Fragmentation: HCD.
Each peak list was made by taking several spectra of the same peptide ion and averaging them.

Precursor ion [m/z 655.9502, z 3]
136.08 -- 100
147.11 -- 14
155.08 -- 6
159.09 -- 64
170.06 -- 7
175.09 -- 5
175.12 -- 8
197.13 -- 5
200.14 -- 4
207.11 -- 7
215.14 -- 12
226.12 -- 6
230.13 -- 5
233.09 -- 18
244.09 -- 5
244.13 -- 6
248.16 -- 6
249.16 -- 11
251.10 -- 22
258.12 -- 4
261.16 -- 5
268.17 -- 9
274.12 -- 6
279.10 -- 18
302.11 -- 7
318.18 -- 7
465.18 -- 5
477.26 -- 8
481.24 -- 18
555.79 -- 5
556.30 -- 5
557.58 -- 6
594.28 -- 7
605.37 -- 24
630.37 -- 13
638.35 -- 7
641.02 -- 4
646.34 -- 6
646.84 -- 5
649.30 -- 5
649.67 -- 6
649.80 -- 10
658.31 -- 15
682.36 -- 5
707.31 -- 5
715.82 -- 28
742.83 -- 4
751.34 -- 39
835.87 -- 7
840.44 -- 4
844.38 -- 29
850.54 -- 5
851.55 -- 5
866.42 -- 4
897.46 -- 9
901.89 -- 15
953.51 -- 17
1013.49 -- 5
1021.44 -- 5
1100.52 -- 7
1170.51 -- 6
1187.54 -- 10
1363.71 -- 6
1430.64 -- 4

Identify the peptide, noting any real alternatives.
YDWADQSSFNRDYGNK, very strong, 99%

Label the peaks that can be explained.
147.11: y1; 261.16: y2; 318.18: y3; 481.24: y4; 866.42: y7; 1013.49: y8; 1100.52: y9; 1187.54: y10; 594.28: y10++; 658.31: y11++; 1430.64: y12; 715.82: y12++; 751.34: y13++; 844.38: y14++; 901.89: y15++; 279.10: b2; 465.18: b3; 244.13: y2-NH3; 649.30: y11-H2O++; 649.80: y11-NH3++; 707.31: y12-NH3++; 742.83: y13-NH3++; 835.87: y14-NH3++; 251.10: a2; 230.13: int(WA-CO); 244.09: int(DQ); 258.12: int(WA); 274.12: int(DW-CO); 302.11: int(DW); 136.08: Imm-Y; 159.09: Imm-W

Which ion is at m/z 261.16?
Ion: y2. m/z: 261.16. Corresponds to the last 2 residues (NK), charge 1+.

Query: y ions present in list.
y1, y2, y3, y4, y7, y8, y9, y10, y11, y12, y13, y14 and y15.

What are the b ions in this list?
b2 and b3.

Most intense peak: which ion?
You are looking at Imm-Y at m/z 136.08, which corresponds to the immonium ion of tyrosine.